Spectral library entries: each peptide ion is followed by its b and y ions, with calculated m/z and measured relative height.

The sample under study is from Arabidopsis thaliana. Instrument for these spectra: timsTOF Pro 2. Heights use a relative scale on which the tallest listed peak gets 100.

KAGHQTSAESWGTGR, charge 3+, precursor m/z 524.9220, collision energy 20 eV
390.210	44	y4
391.201	100	b8^2
455.723	68	b9^2
499.239	57	b10^2
522.278	52	b5
576.289	29	y5
623.326	34	b6
663.321	27	y6
710.358	59	b7
781.395	54	b8
792.363	50	y7
910.438	29	b9
950.433	55	y9
997.470	30	b10

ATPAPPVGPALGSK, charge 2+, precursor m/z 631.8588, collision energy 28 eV
291.166	37	y3
341.182	32	b4
438.235	36	b5
572.340	16	y6
629.362	30	y7
728.430	17	y8
825.483	22	y9
922.536	100	y10
993.573	8	y11
1090.625	11	y12

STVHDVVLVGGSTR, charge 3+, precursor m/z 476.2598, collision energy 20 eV
345.201	47	y7^2
369.693	11	b7^2
420.220	76	y4
426.235	16	b8^2
477.242	76	y5
504.280	79	b10^2
540.241	47	b5
576.306	47	b12^2
576.310	60	y6
639.310	46	b6
689.394	35	y7
738.378	61	b7
851.462	100	b8
950.531	34	b9

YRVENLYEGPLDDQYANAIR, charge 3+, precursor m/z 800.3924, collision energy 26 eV
288.203	55	y2
473.283	45	y4
534.261	73	b8^2
544.320	60	y5
548.283	40	b4
562.772	57	b9^2
611.299	100	b10^2
638.320	69	y11^2
666.831	42	y12^2
707.383	47	y6
725.354	84	b12^2
775.410	62	b6
782.868	58	b13^2
812.884	52	y14^2
835.442	43	y7
846.897	34	b14^2
938.473	28	b7
950.469	57	y8
1065.496	17	y9
1067.516	42	b8
1124.537	31	b9

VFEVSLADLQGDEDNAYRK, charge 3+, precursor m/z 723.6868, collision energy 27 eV
247.144	37	b2
376.187	100	b3
466.277	24	y3
475.255	31	b4
537.314	18	y4
651.357	21	y5
675.371	26	b6
712.326	47	y12^2
746.408	21	b7
747.845	29	y13^2
804.387	8	y14^2
847.903	54	y15^2
897.437	27	y16^2
961.958	96	y17^2
1035.492	30	y18^2